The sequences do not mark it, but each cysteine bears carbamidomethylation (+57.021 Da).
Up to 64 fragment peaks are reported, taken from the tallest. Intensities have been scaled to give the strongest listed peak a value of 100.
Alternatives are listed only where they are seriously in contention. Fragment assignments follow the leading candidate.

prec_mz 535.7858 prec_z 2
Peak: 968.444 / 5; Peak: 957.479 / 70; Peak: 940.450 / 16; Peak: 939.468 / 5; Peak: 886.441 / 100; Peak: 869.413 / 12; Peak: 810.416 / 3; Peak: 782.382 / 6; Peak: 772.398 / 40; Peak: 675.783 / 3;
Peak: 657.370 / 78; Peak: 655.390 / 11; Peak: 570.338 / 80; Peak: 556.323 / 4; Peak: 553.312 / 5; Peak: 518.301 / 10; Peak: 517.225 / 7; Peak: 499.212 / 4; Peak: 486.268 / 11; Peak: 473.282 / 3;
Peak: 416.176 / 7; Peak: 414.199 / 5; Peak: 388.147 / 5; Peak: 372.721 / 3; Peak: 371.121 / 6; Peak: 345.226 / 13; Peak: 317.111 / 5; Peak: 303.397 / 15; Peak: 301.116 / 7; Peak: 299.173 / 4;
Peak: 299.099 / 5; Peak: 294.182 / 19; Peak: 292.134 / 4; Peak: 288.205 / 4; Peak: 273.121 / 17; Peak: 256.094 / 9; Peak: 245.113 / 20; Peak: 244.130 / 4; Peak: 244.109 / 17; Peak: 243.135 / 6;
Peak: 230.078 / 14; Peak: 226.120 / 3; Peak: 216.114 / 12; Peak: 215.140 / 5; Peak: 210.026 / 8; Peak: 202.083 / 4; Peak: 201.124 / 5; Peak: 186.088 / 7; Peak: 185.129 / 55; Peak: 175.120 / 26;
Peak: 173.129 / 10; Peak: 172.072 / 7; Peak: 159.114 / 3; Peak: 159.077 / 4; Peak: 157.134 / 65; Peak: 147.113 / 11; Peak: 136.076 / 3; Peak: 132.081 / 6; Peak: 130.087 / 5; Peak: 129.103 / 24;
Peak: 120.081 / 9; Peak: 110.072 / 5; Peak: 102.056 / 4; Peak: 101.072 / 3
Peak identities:
imm. Q: 101.072
a_2+: 157.134
y_1+: 175.120
b_2+: 185.129
int. AN: 186.088
int. ND-CO: 202.083
int. PQ: 226.120
int. ND: 230.078
y_2+: 288.205
int. NDS-H2O: 299.099
b_3+: 299.173
int. AND: 301.116
int. NDS: 317.111
y_3+: 345.226
int. ANDS: 388.147
b_4+: 414.199
y_4+: 473.282
y_5-NH3+: 553.312
y_5+: 570.338
y_6+: 657.370
y_7+: 772.398
y_8-NH3+: 869.413
y_8+: 886.441
y_9-H2O+: 939.468
y_9-NH3+: 940.450
y_9+: 957.479
First choice: IANDSPQGIR (confidence 99%)
Modified residues: none | Molecular formula: C44H75N15O16 | Matched intensity: 67% | Stretches of unproven order: none

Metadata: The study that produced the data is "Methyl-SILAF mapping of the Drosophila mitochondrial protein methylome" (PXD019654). organism=Drosophila melanogaster. The enzyme used for digestion was trypsin. Fragmentation by HCD.